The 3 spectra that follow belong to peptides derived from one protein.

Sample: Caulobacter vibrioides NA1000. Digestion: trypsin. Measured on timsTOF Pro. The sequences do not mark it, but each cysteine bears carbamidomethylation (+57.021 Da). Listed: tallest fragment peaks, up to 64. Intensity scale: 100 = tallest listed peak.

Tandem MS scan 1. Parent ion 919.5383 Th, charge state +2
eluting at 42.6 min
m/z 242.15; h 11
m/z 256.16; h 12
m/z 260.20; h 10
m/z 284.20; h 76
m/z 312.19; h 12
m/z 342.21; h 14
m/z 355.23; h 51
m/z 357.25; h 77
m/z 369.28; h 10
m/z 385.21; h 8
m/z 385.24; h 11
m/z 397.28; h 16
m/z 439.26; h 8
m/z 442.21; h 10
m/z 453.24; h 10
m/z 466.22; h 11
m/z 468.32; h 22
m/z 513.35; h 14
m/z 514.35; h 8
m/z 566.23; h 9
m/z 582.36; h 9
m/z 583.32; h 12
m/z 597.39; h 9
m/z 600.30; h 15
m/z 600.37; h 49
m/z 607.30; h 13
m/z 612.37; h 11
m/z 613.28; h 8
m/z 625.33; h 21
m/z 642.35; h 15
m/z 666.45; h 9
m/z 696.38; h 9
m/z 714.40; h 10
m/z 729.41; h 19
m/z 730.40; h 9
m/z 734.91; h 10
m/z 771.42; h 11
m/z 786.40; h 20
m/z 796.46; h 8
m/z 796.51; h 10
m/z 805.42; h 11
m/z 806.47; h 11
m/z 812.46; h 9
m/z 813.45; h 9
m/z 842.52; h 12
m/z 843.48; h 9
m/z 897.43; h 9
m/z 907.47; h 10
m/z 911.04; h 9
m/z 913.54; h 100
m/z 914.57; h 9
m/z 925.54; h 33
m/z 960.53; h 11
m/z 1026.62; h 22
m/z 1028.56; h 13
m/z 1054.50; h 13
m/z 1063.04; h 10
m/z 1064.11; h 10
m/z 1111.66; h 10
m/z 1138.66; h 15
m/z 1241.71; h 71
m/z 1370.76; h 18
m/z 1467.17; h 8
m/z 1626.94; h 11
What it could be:
1. VIAALESQLALESGVPLK (prob. 0.99)
Assigned peaks: {"y2": 260.20, "y3": 357.25, "y6": 600.37, "y7": 729.41, "y9": 913.54, "y10": 1026.62, "y12": 1241.71, "y13": 1370.76, "y16++": 813.45, "b3": 284.20, "b4": 355.23, "b5": 468.32, "b8": 812.46, "b9": 925.54, "y6-H2O": 582.36, "internal IAA": 256.16}

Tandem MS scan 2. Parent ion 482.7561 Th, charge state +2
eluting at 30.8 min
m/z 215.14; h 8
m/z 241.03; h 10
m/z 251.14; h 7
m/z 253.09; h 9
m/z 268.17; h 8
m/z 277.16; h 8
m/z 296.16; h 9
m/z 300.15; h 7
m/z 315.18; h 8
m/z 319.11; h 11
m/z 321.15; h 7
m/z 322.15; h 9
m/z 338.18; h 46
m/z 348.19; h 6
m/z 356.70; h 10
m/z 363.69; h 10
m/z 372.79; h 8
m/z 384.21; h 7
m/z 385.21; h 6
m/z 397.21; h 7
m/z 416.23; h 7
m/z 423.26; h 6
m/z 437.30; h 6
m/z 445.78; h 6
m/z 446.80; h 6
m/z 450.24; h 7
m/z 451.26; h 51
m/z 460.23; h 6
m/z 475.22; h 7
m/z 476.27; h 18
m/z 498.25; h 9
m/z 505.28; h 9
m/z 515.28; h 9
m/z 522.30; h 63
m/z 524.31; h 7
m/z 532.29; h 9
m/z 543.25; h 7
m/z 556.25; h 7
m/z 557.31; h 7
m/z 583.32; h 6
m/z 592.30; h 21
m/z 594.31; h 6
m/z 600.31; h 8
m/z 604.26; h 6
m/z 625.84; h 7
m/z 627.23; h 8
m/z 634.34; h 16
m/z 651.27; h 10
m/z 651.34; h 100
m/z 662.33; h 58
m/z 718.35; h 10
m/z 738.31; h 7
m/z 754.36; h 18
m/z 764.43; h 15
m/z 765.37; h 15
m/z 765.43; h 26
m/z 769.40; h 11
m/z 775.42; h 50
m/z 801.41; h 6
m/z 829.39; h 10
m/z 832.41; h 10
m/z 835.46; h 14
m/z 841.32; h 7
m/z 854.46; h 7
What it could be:
1. EALEALYR (prob. 0.99)
Assigned peaks: {"y2": 338.18, "y3": 451.26, "y4": 522.30, "y5": 651.34, "y6": 764.43, "y7": 835.46, "y2-NH3": 321.15, "y4-NH3": 505.28, "b3-H2O": 296.16, "internal ALY": 348.19, "internal ALEA": 385.21}

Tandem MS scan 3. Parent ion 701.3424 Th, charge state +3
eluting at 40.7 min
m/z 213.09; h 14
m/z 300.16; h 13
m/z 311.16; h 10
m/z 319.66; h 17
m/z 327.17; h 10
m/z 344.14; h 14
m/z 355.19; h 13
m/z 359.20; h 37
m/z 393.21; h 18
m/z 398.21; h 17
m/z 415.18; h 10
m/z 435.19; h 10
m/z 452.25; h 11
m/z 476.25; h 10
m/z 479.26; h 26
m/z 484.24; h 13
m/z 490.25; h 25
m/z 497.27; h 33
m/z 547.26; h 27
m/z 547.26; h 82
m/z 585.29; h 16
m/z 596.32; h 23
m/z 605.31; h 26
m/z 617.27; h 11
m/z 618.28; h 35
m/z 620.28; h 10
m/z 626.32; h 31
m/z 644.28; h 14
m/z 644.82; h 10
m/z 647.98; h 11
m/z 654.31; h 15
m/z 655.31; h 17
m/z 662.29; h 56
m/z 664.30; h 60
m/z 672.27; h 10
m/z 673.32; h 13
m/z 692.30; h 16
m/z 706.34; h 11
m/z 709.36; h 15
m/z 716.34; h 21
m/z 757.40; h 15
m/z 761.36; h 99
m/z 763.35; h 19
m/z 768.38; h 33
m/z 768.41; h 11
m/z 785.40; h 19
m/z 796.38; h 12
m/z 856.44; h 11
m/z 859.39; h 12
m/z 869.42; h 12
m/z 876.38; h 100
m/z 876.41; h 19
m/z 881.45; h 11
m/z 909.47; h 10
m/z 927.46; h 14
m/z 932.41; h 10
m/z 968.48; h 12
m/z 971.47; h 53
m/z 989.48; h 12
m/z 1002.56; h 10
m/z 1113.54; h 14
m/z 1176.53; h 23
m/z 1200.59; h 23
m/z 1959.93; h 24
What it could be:
1. AAPSAVETSLADLDVDGMSPR (prob. 0.99)
Assigned peaks: {"y3": 359.20, "y4": 490.25, "y5": 547.26, "y6": 662.29, "y7": 761.36, "y8": 876.38, "y9": 989.48, "y12++": 644.82, "y19": 1959.93, "b4": 327.17, "b5": 398.21, "b6": 497.27, "b7": 626.32, "b10": 927.46, "b12": 1113.54, "y6-H2O": 644.28, "y9-H2O": 971.47, "b6-H2O": 479.26, "b8-H2O": 709.36, "b9-H2O": 796.38, "b10-H2O": 909.47, "internal AVE": 300.16, "internal ADLD": 415.18, "internal PSAVET": 585.29}
Looks chimeric with: GFETVTYMLEGR/2 at m/z 701.84, with b4 435.19, y6 768.38, y7 869.42, y8 968.48

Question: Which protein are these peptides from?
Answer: DNA mismatch repair protein MutS (mutS, Q9AC54).

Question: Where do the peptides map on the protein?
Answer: VIAALESQLALESGVPLK (476-493), AAPSAVETSLADLDVDGMSPR (868-888), EALEALYR (889-896).

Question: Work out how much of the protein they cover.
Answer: Of 903 residues, they cover 47 (5%).